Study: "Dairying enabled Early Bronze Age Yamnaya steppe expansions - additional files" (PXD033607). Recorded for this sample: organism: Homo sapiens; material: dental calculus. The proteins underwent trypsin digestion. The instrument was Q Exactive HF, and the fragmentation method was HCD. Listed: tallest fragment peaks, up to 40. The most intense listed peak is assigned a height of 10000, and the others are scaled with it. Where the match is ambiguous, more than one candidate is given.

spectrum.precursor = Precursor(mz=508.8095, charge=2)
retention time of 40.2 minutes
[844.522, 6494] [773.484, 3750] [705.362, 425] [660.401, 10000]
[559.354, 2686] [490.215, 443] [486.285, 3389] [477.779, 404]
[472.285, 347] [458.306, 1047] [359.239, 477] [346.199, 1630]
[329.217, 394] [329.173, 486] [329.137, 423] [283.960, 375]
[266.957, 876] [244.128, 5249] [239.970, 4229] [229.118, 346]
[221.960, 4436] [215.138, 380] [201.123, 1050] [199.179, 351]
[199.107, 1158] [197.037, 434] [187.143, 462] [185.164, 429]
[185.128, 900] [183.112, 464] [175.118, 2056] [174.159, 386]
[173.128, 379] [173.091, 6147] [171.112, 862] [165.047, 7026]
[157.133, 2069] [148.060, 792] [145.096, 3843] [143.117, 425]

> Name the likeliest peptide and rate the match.
TAAITTVLAR, firm

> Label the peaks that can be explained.
175.118 (y1); 359.239 (y3); 458.306 (y4); 559.354 (y5); 660.401 (y6); 773.484 (y7); 844.522 (y8); 173.091 (b2); 244.128 (b3); 145.096 (a2); 157.133 (int. AI-CO); 173.128 (int. TV-CO); 183.112 (int. TV-H2O); 185.128 (int. AI); 187.143 (int. IT-CO); 201.123 (int. TV); 215.138 (int. IT)

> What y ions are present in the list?
y1, y3, y4, y5, y6, y7 and y8.

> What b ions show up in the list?
b2 and b3.

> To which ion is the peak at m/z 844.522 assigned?
The ion y8 gives the peak at m/z 844.522; it corresponds to the last 8 residues (AITTVLAR), charge 1+.

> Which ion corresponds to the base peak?
The annotation at m/z 660.401 is y6, which stands for the last 6 residues (TTVLAR), charge 1+.